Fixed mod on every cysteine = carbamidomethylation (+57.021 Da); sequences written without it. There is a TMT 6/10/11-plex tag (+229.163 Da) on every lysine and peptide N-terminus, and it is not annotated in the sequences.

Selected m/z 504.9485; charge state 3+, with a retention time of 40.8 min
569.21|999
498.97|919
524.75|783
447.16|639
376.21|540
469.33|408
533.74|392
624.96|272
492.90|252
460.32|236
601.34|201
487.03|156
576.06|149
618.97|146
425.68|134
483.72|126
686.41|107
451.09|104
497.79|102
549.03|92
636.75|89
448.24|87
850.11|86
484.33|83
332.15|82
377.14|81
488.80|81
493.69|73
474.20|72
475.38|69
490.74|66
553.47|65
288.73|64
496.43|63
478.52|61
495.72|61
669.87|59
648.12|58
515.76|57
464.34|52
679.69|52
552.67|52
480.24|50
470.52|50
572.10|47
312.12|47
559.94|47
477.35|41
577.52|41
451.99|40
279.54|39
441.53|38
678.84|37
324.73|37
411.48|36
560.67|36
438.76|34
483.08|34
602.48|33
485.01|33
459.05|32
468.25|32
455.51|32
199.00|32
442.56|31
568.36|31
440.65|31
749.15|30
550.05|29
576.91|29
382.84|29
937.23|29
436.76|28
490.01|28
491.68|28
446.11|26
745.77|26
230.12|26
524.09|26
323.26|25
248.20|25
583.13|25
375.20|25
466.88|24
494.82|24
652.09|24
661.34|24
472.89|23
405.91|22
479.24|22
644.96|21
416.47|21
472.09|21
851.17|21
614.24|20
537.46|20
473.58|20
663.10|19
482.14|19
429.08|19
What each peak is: 376.21 (y1), 447.16 (y2), 576.06 (y3), 332.15 (y4++), 749.15 (b5), 850.11 (b6), 425.68 (b6++), 937.23 (b7), 469.33 (b7++), 533.74 (b8++), 569.21 (b9++), 429.08 (y2-H2O), 460.32 (b7-H2O++ or y7-NH3++), 498.97 (precursor-H2O+++), 377.14 (y1 13C), 448.24 (y2 13C), 576.91 (y3 13C), 851.17 (b6 13C)
ID: AYLGDTSEAK, probability 0.99
Mass error: -0.0 ppm; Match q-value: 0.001; Protein: GRB10-interacting GYF protein 2 (Gigyf2, Q6Y7W8); Observed mass: 1511.824 Da; Order not fixed by the main ion series: A1-D5

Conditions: Species sampled: Mus musculus. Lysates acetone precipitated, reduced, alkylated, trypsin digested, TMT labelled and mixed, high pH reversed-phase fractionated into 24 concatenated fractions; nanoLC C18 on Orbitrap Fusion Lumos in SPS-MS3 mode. The peptides come from proteins digested with trypsin. Fragmentation by CID. Fragment tolerance: 0.5 m/z.